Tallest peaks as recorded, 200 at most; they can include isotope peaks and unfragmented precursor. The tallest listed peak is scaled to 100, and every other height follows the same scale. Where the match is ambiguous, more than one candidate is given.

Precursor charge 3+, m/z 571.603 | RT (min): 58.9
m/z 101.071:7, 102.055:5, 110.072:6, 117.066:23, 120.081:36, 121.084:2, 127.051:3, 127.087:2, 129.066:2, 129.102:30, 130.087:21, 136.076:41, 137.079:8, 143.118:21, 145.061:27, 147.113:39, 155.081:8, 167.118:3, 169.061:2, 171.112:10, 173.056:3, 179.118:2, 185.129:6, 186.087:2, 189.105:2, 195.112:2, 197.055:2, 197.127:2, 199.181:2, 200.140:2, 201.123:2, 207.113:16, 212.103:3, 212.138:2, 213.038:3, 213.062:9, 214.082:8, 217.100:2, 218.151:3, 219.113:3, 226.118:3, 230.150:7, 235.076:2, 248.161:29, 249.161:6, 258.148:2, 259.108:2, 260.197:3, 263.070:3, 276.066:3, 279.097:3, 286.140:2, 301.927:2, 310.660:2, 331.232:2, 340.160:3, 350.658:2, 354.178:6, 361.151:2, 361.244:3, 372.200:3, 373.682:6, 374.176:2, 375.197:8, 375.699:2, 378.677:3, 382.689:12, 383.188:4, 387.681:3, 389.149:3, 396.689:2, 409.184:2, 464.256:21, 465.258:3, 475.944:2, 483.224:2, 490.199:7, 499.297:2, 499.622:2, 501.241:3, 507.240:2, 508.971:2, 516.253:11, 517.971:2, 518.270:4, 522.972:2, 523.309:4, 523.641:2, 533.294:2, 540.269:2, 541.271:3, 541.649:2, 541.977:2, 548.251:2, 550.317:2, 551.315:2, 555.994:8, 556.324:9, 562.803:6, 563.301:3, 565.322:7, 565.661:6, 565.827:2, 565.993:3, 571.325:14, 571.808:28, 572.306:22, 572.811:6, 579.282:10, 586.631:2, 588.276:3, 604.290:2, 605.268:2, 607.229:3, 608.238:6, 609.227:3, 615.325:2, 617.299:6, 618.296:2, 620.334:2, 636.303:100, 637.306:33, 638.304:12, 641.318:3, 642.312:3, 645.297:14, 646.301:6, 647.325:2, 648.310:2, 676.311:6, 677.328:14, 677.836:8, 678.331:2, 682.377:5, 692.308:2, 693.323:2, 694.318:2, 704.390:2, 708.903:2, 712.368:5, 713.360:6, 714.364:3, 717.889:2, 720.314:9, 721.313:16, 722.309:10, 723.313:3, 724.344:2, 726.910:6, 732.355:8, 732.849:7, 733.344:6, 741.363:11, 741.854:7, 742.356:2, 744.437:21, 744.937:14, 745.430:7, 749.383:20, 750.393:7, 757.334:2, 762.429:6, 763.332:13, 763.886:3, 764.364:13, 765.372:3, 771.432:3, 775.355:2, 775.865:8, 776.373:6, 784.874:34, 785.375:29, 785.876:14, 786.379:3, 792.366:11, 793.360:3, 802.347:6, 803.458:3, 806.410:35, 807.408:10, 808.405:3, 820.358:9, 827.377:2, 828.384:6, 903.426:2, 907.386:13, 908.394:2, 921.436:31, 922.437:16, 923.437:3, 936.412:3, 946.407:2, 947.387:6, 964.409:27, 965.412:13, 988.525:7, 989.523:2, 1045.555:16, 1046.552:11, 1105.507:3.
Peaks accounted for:
147.113	y1 +K
248.161	y2 +T
361.244	y3 +L
464.256	y4 +C
579.282	y5 +D
636.303	y6 +G
749.383	y7 +L
375.197	y7^2+
806.410	y8 +G
921.436	y9 +N(+0.98)
677.328	y12^2+ +REF
741.363	y13^2+ +Q
784.874	y14^2+ +S
828.384	y15^2+ +S
145.061	b2 +GS
516.253	b5 +SQR
645.297	b6 +E
792.366	b7 +F
396.689	b7^2+
907.386	b8 +N(+0.98)
964.409	b9 +G
129.102	y1-H2O
130.087	y1-NH3
230.150	y2-H2O
732.355	y7-NH3
903.426	y9-H2O
775.865	y14-H2O^2+
127.051	b2-H2O
214.082	b3-H2O
387.681	b7-H2O^2+
946.407	b9-H2O
947.387	b9-NH3
117.066	a2
617.299	a6
936.412	a9
143.118	internal GL-CO
171.112	internal GL
173.056	internal N(+0.98)G
189.105	internal CL-CO
217.100	internal CL
276.066	internal GDC
286.140	internal N(+0.98)GL
372.200	internal SQR
389.149	internal LGDC
501.241	internal SQRE
548.251	internal REFN(+0.98)
101.071	imm(Q)
102.055	imm(E)
120.081	imm(F)
121.084	imm(F) M+1
375.699	y7^2+ M+1
465.258	y4 M+1
637.306	y6 M+1
638.304	y6 M+2
646.301	b6 M+1
750.393	y7 M+1
776.373	y14-H2O^2+ M+1
785.375	y14^2+ M+1
785.876	y14^2+ M+2
786.379	y14^2+ M+3
807.408	y8 M+1
808.405	y8 M+2
908.394	b8 M+1
922.437	y9 M+1
923.437	y9 M+2
965.412	b9 M+1
First choice: GSSQREFN(+0.98)GLGDCLTK
Confidence: very strong
PTMs: deamidation on N8 | Molecular formula: C70H113N21O27S | Intensity explained: 56% | Cleavages seen: 15 of 15 | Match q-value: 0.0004 | Protein match: ADP/ATP translocase 1 (Slc25a4, P48962)

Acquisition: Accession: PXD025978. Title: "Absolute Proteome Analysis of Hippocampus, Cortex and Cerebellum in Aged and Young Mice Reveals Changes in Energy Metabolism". The sample material stems from Mus musculus. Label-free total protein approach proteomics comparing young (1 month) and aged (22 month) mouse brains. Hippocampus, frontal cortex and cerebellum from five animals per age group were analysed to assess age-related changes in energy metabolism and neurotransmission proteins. Sample conditions: strain: C57BL/10J; extract: SDS lysate, MED FASP LysC and trypsin digest. The digesting enzyme was trypsin. The spectra come from Q Exactive HF, and fragmentation was by HCD.